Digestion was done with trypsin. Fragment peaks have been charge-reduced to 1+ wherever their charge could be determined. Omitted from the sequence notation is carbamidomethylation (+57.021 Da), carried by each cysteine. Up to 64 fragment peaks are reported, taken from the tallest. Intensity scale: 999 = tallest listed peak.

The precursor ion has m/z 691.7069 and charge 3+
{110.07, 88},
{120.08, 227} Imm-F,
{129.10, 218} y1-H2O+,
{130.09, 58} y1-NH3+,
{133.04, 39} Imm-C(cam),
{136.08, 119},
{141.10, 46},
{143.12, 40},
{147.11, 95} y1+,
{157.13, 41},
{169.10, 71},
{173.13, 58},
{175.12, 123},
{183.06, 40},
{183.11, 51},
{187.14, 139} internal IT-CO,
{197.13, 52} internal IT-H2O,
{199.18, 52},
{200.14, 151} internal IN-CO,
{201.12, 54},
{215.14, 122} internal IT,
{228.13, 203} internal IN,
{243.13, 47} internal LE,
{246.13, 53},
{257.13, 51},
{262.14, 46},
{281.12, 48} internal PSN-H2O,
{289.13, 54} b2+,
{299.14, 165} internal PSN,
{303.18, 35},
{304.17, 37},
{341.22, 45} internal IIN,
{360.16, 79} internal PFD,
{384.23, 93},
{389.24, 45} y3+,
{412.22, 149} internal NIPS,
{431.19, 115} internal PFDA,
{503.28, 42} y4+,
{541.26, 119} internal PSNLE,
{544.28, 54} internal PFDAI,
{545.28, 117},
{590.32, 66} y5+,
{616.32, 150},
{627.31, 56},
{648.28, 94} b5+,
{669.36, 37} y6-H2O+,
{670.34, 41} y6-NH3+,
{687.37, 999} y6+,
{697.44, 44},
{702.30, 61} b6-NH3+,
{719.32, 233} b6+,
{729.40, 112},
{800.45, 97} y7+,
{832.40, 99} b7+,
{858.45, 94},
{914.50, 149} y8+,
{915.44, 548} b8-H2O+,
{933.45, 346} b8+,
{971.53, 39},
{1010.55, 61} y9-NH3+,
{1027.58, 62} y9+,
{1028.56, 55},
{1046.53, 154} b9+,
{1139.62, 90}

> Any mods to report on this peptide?
No, there is none to report.

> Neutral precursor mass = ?
2072.099 Da, which is the difference m/z − 1.00728 multiplied by 3.

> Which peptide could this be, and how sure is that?
KCPFDAITIINIPSNLEK
Confidence: 99%

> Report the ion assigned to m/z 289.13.
The ion b2+ gives the peak at m/z 289.13; it corresponds to the first 2 residues (KC), charge 1+.